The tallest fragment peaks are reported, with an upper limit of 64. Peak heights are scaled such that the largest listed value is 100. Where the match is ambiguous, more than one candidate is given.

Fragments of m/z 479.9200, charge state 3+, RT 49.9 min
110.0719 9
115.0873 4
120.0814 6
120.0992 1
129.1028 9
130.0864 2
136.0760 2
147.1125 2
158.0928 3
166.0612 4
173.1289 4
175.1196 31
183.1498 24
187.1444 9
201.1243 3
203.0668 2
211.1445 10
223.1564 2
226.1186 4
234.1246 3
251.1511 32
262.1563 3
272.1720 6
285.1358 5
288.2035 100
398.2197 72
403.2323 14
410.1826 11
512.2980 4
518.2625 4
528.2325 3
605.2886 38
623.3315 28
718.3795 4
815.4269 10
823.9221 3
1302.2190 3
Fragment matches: y1 (175.1196) | y2 (288.2035) | y3 (403.2323) | y4 (518.2625) | y5 (605.2886) | y6 (718.3795) | y7 (815.4269) | b2 (251.1511) | b3 (398.2197) | b5 (623.3315) | y1-NH3 (158.0928) | a2 (223.1564) | int(LS-CO) (173.1289) | int(PL-CO) (183.1498) | int(LS) (201.1243) | int(SD) (203.0668) | int(PL) (211.1445) | int(PQ) (226.1186) | int(HF) (285.1358) | int(PLSDD) (528.2325) | immonium H (110.0719) | immonium F (120.0814)
Match: IHFPQPLSDDIR
ID confidence: almost certain
Modified residues: none
Formula: C65H100N18O19
Monoisotopic mass: 1436.7412 Da
Precursor mass error: -2.1 ppm
Explained intensity: 86%
Backbone bonds with an ion: 9 of 11
Taxon: Homo sapiens
Measured neutral mass: 1436.738 Da
Residues whose order the peaks leave open: I1-H2, P4-Q5

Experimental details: Material from Homo sapiens was analysed. Ions fragmented via HCD.